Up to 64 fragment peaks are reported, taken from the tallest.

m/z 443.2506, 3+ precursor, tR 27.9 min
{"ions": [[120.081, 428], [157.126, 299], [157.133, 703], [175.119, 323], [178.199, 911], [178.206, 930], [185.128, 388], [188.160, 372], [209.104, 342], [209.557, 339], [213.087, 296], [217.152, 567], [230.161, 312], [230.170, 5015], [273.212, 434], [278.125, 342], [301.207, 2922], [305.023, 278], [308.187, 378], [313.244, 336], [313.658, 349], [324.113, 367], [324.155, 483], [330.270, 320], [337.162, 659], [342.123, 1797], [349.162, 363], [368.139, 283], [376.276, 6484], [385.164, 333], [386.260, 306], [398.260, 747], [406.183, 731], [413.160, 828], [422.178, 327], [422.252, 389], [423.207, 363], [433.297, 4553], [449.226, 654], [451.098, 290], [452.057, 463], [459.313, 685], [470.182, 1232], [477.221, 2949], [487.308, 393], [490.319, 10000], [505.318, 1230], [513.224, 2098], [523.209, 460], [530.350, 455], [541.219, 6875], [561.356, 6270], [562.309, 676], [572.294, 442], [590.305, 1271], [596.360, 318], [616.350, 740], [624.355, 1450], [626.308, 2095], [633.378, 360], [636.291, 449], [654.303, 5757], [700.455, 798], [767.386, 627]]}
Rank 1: M[+15.9949]GHAGAIIAGGK[+229.1629] [probable] / MGH[+15.9949]AGAIIAGGK[+229.1629] [outside chance]
The site of the modification is ambiguous.
Mods: oxidation on M1 and a TMT 6/10/11-plex tag on K12
Molecular formula: C54[13C]4H99N16[15N]O16S
Error: +1.4 ppm
Share of listed intensity explained: 75%
Bonds covered: 9 of 11
Protein match: Succinate--CoA ligase [ADP/GDP-forming] subunit alpha, mitochondrial (Suclg1, Q9WUM5)
Residues: 297-308
Organism: Mus musculus
Residues the ladder does not order: M1-H3
Peak assignments for the first candidate:
- 376.276: y(1)
- 433.297: y(2)
- 217.152: y(2)²⁺
- 490.319: y(3)
- 561.356: y(4)
- 342.123: b(3)
- 413.160: b(4)
- 470.182: b(5)
- 541.219: b(6)
- 654.303: b(7)
- 767.386: b(8)
- 278.125: b(3)-CH4SO
- 324.113: b(3)-H2O
- 349.162: b(4)-CH4SO
- 406.183: b(5)-CH4SO
- 477.221: b(6)-CH4SO
- 523.209: b(6)-H2O
- 590.305: b(7)-CH4SO
- 636.291: b(7)-H2O
- 385.164: a(4)
- 513.224: a(6)
- 626.308: a(7)
- 157.133: internal AI-CO
- 185.128: internal AI
- 209.104: internal HA
- 337.162: internal HAGA
- 230.170: cleaved tag

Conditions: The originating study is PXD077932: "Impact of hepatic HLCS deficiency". The sample was obtained from Mus musculus. Sample details: run type: fraction series; material: liver; genotype: Hlcs floxed; time: 24 h fasted; tmt mix: eGFP-injected control and iCre-injected Hlcs liver knockout; fraction: 18. The digest was prepared with trypsin. Instrument and fragmentation method: Orbitrap Fusion Lumos, HCD.